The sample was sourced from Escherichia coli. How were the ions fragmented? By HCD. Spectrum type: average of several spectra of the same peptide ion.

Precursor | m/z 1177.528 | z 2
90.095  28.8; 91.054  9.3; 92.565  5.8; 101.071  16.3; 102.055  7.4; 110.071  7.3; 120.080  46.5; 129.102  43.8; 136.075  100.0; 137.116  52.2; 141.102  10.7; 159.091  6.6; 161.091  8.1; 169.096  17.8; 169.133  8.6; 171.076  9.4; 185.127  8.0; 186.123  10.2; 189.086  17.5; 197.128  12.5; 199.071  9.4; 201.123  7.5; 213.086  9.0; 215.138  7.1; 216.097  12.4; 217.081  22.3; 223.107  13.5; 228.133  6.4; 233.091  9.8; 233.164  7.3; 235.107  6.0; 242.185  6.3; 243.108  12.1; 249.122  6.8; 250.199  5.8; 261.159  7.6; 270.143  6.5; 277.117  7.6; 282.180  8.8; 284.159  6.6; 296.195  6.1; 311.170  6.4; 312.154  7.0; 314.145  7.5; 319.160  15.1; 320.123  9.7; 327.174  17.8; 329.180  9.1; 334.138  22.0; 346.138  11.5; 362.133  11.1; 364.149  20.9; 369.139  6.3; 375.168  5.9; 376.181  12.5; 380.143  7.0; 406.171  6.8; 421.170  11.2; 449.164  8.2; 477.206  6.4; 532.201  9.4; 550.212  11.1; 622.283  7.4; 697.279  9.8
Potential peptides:
* TSYSEFLN(+0.98)QLAN(+0.98)QYASCLKGD | tentative
Fragment assignments: y3 +KGD at 319.160, y6 +SCL at 622.283, b2 +TS at 189.086, b2-H2O at 171.076, b3-H2O at 334.138, b4-H2O at 421.170, b5-H2O at 550.212, b6-H2O at 697.279, a2 at 161.091, int. SEF-H2O at 346.138, int. YSE-H2O at 362.133, int. SEF at 364.149, int. ASCL at 375.168, int. FLN(+0.98) at 376.181, int. YSE at 380.143, imm(Q) at 101.071, imm(E) at 102.055, imm(F) at 120.080, imm(Y) at 136.075